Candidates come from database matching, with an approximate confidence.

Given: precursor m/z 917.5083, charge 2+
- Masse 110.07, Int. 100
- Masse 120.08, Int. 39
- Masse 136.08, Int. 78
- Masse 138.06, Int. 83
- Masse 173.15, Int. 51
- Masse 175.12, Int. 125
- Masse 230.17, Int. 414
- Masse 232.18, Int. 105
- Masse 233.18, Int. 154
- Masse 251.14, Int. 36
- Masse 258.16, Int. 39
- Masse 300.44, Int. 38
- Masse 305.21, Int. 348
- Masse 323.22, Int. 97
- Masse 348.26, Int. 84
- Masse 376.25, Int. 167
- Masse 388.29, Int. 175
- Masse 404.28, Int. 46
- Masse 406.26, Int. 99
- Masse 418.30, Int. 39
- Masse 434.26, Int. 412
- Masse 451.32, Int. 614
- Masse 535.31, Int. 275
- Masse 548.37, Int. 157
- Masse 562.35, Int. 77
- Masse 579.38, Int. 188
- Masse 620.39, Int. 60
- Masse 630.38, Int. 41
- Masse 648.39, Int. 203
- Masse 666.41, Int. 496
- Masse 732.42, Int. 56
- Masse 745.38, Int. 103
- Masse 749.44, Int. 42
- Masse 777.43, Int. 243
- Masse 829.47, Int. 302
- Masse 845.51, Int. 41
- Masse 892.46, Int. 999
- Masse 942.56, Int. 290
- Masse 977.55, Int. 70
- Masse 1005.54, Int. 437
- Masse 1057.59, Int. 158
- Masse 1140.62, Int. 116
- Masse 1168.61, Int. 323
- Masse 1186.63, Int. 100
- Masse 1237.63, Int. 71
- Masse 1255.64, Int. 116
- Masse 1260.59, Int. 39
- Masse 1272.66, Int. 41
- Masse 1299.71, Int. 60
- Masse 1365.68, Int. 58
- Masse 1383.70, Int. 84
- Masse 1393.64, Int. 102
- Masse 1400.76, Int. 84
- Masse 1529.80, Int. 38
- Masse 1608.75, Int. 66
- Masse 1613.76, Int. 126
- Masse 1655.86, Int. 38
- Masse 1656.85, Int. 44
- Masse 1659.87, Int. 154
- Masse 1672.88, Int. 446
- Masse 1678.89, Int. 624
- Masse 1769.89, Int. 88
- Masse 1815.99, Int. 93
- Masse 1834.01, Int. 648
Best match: [TMTpro]-ETLEDLYSQK[TMTpro]
Probability: 99%
Mods: a TMTpro tag on the N-terminus and a TMTpro tag on K10
Bonds covered: 9 of 9
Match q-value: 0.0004
Protein: Xin actin-binding repeat-containing protein 2 (XIRP2, A4UGR9)
Position in protein: 1379-1388
Organism: Homo sapiens
Neutral mass: 1833.002 Da
Annotation: 451.32 is y1, 579.38 is y2, 666.41 is y3, 829.47 is y4, 942.56 is y5, 1057.59 is y6, 1186.63 is y7, 1299.71 is y8, 1400.76 is y9, 434.26 is b1, 535.31 is b2, 648.39 is b3, 777.43 is b4, 892.46 is b5, 1005.54 is b6, 1168.61 is b7, 1255.64 is b8, 1383.70 is b9, 562.35 is y2-NH3, 630.38 is b3-H2O, 1237.63 is b8-H2O, 1365.68 is b9-H2O, 406.26 is a1, 620.39 is a3, 749.44 is a4, 977.55 is a6, 1140.62 is a7, 1834.01 is p, 136.08 is imm(Y), 305.21 is tag ion

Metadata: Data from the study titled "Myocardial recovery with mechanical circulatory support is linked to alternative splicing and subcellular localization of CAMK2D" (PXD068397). The sample analysed here came from Homo sapiens. The digestion used trypsin. Note that the instrument was Q Exactive HF-X. Fragment peaks have been charge-reduced to 1+ wherever their charge could be determined.